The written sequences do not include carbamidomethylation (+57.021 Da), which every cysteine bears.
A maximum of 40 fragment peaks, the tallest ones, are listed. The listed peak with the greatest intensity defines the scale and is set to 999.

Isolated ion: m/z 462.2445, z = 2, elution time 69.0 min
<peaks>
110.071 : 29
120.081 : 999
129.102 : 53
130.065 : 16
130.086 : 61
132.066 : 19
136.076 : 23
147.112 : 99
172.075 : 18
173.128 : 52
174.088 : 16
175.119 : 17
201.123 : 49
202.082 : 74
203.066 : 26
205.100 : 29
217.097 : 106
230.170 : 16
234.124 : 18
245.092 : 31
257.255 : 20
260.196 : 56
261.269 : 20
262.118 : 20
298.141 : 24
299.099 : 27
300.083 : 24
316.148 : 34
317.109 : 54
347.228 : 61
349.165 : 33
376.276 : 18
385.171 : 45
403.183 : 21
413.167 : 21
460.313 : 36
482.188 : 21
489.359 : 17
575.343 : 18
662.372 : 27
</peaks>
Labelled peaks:
y1 +K 147.112
y2 +L 260.196
y3 +S 347.228
y4 +L 460.313
y5 +D 575.343
y6 +S 662.372
b2 +FN 262.118
y1-H2O 129.102
y1-NH3 130.086
b2-NH3 245.092
a2 234.124
int. LS-CO 173.128
int. NS-CO 174.088
int. LS 201.123
int. NS 202.082
int. SD 203.066
int. SDL-H2O 298.141
int. NSD-H2O 299.099
int. SDL 316.148
int. NSD 317.109
int. SDLS 403.183
immonium F 120.081
Candidate sequences:
  FNSDLSLK: 99%
Elemental formula: C41H66N10O14; Monoisotopic mass: 922.4760 Da; Explained intensity: 79%; Protein: Heterogeneous nuclear ribonucleoprotein U-like protein 1 (MGAL_10B089237, A0A8B6GMB0); Protein positions: 240-247; Organism: Mytilus galloprovincialis; Order taken from the database: F1-N2

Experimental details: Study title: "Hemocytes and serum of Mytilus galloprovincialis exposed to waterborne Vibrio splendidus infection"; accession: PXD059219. Taxon: Mytilus galloprovincialis. Sample conditions: run type: fraction series; material: hemocytes; tmt mix: 5 control and 5 Vibrio splendidus infected pools; fraction: high pH fraction 2. Digestion of the proteins employed trypsin. Instrument | LTQ Orbitrap Elite.